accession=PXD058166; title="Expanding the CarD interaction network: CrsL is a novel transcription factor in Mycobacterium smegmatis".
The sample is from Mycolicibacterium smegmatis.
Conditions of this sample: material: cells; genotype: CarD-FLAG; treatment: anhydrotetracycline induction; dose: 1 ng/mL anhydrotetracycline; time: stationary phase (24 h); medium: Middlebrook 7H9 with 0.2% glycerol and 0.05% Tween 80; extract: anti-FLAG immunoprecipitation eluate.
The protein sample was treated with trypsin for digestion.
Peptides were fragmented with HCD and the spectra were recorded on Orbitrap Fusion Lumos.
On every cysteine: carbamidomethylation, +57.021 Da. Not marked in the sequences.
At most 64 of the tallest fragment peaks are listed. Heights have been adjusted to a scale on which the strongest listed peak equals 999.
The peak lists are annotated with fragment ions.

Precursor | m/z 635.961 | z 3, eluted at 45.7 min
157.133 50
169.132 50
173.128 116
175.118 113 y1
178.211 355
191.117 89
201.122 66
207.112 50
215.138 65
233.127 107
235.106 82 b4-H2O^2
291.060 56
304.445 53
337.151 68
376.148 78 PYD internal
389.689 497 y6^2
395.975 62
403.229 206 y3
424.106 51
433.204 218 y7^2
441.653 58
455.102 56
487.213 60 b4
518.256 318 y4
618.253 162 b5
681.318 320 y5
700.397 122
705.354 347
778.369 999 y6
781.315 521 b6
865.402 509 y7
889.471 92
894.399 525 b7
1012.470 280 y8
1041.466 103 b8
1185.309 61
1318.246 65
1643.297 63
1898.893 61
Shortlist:
1) KNEDMYLFSPYDVER, near certain, 99%
Modifications: none
Theoretical neutral mass: 1904.8615 Da
Explained intensity: 70%
Bonds covered: 10 of 14
Source protein: Ribonucleoside-diphosphate reductase subunit alpha 1 (nrdE1, P0CG99)
Location: 310-324
Organism: Mycolicibacterium smegmatis
Measured neutral mass: 1904.861 Da
Residues whose order the peaks leave open: K1-D4, V13-E14